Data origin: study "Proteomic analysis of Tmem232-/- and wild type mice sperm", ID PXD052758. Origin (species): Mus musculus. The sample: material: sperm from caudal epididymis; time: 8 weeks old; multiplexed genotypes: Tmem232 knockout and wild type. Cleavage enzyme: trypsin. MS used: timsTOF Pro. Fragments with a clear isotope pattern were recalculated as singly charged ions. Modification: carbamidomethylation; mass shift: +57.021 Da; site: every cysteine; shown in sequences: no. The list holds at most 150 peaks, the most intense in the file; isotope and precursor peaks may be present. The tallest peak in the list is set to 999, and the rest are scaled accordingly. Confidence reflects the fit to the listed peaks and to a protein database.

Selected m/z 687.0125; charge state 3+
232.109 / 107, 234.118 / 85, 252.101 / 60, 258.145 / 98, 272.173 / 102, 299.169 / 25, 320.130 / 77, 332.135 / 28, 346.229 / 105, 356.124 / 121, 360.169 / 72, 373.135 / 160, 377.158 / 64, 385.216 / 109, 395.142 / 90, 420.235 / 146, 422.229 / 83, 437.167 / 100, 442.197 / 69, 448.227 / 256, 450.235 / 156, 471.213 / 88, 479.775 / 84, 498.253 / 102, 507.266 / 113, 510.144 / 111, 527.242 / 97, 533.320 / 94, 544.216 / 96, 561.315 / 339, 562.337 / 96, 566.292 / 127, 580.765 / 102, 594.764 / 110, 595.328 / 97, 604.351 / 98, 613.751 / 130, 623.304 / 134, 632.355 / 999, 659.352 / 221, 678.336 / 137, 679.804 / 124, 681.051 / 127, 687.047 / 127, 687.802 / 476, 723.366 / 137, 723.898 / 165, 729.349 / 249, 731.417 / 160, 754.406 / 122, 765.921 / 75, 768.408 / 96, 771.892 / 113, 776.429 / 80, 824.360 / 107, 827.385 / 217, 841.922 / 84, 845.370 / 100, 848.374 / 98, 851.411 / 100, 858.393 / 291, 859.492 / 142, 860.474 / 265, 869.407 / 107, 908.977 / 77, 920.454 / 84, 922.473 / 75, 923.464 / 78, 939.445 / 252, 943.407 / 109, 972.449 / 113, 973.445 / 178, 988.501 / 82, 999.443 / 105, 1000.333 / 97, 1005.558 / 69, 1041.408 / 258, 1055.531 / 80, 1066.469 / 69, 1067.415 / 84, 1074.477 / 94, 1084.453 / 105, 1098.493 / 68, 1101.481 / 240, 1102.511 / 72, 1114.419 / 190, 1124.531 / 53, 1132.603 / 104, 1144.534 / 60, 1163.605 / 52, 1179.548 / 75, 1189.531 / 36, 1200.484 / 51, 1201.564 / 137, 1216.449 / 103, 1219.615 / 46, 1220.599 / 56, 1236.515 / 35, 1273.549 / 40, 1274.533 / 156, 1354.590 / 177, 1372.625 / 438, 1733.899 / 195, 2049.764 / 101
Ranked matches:
1) HGGPVIAVQVENEYGSFQK (confidence 99%)
Modifications: none; Formula: C92H139N25O29; Calculated mass: 2058.0171 Da; Mass error: -0.7 ppm; Share of listed intensity explained: 28%; Backbone bonds with an ion: 10 of 18; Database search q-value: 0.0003; Organism: Mus musculus; Precursor neutral mass: 2058.016 Da; Order not shown by the fragments: H1-V5, G15-K19
Identified fragments: 566.292 y5, 729.349 y6, 858.393 y7, 972.449 y8, 1101.481 y9, 448.227 b5, 561.315 b6, 632.355 b7, 731.417 b8, 859.492 b9, 479.775 b10++, 258.145 y2-NH3, 1084.453 y9-NH3, 420.235 a5, 533.320 a6, 604.351 a7, 299.169 int(AVQ), 373.135 int(ENE), 437.167 int(EYGS)